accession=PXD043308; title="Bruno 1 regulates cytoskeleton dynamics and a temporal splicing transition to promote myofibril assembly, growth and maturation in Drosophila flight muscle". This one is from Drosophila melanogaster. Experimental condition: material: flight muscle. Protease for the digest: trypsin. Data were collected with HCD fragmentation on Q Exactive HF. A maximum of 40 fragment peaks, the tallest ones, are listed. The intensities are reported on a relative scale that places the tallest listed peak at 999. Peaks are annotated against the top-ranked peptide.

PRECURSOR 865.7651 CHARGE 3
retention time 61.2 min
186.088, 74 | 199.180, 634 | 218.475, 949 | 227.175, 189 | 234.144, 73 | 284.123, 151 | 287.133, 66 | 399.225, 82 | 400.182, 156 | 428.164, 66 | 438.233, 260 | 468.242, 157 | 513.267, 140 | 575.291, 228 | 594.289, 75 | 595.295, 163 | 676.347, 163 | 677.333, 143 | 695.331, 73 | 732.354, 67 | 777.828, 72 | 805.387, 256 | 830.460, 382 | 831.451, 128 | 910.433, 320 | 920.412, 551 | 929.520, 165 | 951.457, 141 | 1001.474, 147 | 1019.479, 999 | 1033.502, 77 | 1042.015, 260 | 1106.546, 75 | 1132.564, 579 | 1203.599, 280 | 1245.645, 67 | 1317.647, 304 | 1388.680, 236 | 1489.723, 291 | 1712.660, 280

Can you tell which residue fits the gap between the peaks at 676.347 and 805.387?
That is a gap of 129.040, so it matches glutamate (E) (residue mass 129.043).

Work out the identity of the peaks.
y2 +SK 234.144; y4 +GF 438.233; y5 +H 575.291; y6 +T 676.347; y7 +E 805.387; y8 +D 920.412; y9 +V 1019.479; y10 +I 1132.564; y11 +A 1203.599; y12 +N 1317.647; y13 +A 1388.680; y14 +T 1489.723; y21(2+) 1042.015; b2 +LI 227.175; b4 +GD 399.225; b5 +N 513.267; b10 910.433; b12 +PV 1106.546; y9-H2O 1001.474; y21-NH3(2+) 1033.502; a2 199.180; internal-AN 186.088; internal-PAD 284.123; internal-TAN 287.133; internal-IGDN 400.182

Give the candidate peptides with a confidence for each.
1. LIGDNPADGGPVTANAIVDETHGFSK 99%

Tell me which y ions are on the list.
y2, y4, y5, y6, y7, y8, y9, y10, y11, y12, y13, y14 and y21.

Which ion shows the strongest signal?
The peak at m/z 1019.479 comes from y9, that is, the last 9 residues (VDETHGFSK), charge 1+.

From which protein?
Calpain-A (CalpA, Q11002), residues 676 to 701.